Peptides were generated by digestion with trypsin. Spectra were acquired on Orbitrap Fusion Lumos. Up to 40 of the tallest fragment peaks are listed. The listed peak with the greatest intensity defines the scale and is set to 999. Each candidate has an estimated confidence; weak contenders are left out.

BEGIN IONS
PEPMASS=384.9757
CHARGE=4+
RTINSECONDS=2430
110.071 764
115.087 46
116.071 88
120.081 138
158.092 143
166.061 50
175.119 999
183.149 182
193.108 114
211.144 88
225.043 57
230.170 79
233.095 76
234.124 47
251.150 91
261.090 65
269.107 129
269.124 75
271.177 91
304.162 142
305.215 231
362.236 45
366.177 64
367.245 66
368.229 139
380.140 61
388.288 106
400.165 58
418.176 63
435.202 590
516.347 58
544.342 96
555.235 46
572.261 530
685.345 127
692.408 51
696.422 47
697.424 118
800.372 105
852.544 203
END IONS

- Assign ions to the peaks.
  110.071 = imm H, 158.092 = y1-NH3, 175.119 = y1, 233.095 = internal ME-CO, 251.150 = internal LH, 261.090 = internal ME, 269.107 = internal HM, 304.162 = y2, 305.215 = intact tag, 366.177 = internal DLH, 368.229 = b4+++, 418.176 = y3-NH3, 435.202 = y3, 555.235 = y4-NH3, 572.261 = y4, 685.345 = y5, 800.372 = y6, 852.544 = b2

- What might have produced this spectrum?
  [+304.2071]-K[+304.2071]DLHMER (firm, 99%)

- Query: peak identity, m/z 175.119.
  m/z 175.119 corresponds to y1, i.e. the last residue (R), charge 1+.

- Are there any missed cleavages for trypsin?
  1 altogether: after K1.

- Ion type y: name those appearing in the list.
  y1, y2, y3, y4, y5 and y6.

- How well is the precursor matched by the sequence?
  theoretical_mz=384.9758; error=-0.2 ppm.